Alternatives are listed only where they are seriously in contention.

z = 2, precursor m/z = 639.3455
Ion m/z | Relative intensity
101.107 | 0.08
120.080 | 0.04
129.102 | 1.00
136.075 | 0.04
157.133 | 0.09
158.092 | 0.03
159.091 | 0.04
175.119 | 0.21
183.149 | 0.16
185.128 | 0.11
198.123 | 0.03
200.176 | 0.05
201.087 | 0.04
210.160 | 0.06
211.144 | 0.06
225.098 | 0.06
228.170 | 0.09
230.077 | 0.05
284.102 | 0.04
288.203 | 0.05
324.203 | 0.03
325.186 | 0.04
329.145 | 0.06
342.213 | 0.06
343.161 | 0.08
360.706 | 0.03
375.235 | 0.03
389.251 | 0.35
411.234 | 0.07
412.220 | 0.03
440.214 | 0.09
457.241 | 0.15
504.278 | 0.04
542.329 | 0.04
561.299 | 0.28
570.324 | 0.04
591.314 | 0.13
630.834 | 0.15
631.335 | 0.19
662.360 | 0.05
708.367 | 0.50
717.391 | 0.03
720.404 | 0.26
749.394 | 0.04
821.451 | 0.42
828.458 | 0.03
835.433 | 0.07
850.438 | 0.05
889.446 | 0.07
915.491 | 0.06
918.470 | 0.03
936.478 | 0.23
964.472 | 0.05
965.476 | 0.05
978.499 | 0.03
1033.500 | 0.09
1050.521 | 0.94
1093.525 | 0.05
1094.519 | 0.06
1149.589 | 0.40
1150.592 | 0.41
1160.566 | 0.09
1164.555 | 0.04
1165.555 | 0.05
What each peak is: 175.119 y1 +R, 288.203 y2 +L, 389.251 y3 +T, 504.278 y4 +D, 561.299 y5 +G, 708.367 y6 +F, 821.451 y7 +L, 936.478 y8 +D, 1050.521 y9 +N, 1149.589 y10 +V, 228.170 b2 +KV, 342.213 b3 +N, 457.241 b4 +D, 570.324 b5 +L, 717.391 b6 +F, 889.446 b8 +GD, 158.092 y1-NH3, 918.470 y8-H2O, 1033.500 y9-NH3, 210.160 b2-H2O, 211.144 b2-NH3, 324.203 b3-H2O, 325.186 b3-NH3, 440.214 b4-NH3, 101.107 a1, 200.176 a2, 542.329 a5, 630.834 prec-NH3²⁺, 230.077 ND internal, 329.145 VND internal, 343.161 NDL internal, 120.080 immonium F, 631.335 prec-NH3²⁺ isotope, 1150.592 y10 isotope
Candidate peptides:
- KVNDLFGDTLR, 0.99
Modifications: none
Precursor mass error: -0.9 ppm
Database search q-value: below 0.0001
Protein match: Fructose-1,6-bisphosphatase class 3 (fbp, A0A2D3L4N5)
Order not fixed by the main ion series: none
Another precursor seems to contribute: LAEEDPTFTVR, 2+, precursor 639.32. Ions: 185.128 b2, 375.235 y3, 720.404 y6, 835.433 y7, 964.472 y8, 1164.555 y10

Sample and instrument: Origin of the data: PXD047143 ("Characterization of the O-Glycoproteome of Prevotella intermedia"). Sample species: Prevotella intermedia ATCC 25611 = DSM 20706. Sample conditions: strain: ATCC 25611. Enzymatic digestion was performed using trypsin. The experiment used Orbitrap Fusion Lumos as its mass spectrometer.